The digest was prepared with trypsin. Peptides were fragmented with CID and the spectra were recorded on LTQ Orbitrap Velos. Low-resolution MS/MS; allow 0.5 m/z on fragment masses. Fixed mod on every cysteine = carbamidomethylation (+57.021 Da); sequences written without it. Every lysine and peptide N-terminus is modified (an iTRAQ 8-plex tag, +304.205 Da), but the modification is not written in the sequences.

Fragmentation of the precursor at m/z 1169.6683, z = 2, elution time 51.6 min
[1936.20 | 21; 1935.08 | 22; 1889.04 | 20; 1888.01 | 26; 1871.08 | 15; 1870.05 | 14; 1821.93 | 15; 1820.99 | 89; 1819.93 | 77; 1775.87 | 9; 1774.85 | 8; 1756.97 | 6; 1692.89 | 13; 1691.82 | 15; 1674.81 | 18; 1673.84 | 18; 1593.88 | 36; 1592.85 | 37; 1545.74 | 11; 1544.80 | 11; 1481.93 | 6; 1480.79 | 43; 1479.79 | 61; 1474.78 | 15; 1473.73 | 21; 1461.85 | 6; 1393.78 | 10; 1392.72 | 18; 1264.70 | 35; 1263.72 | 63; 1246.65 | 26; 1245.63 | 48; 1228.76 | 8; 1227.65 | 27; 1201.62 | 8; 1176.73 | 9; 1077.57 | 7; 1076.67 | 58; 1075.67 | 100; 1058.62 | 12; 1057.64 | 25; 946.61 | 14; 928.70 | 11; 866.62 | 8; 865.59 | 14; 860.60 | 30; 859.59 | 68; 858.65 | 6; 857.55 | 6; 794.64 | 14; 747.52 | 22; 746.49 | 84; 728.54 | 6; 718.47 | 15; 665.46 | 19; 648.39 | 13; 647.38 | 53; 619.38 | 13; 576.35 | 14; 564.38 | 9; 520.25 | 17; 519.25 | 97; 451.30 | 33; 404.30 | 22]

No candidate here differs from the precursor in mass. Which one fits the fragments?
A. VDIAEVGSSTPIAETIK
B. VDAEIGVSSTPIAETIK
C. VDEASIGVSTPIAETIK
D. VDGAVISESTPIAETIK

D, peptide VDGAVISESTPIAETIK.

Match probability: 0.99
Fragment matches:
- b1, 404.30
- y1, 451.30
- b2, 519.25
- b2 isotope, 520.25
- y2, 564.38
- b3, 576.35
- a4, 619.38
- b4, 647.38
- y3, 665.46
- a5, 718.47
- b5-H2O, 728.54
- b5, 746.49
- b5 isotope, 747.52
- y4, 794.64
- b6, 859.59
- b6 isotope, 860.60
- y5, 865.59
- y5 isotope, 866.62
- b7-H2O, 928.70
- b7, 946.61
- y7-H2O or b8-H2O, 1057.64
- y7, 1075.67
- y7 isotope, 1076.67
- y8, 1176.73
- b10-H2O, 1245.63
- b10-H2O isotope, 1246.65
- y9, 1263.72
- y9 isotope, 1264.70
- y10, 1392.72
- y10 isotope, 1393.78
- y11-H2O, 1461.85
- b12, 1473.73
- b12 isotope, 1474.78
- y11, 1479.79
- y11 isotope, 1480.79
- b13, 1544.80
- b13 isotope, 1545.74
- y12, 1592.85
- y12 isotope, 1593.88
- b14, 1673.84
- b14 isotope, 1674.81
- b15-H2O, 1756.97
- b15, 1774.85
- b15 isotope, 1775.87
- y15, 1819.93
- y15 isotope, 1820.99
- b16-H2O, 1870.05
- b16-H2O isotope, 1871.08
- b16, 1888.01
- b16 isotope, 1889.04
- y16, 1935.08
- y16 isotope, 1936.20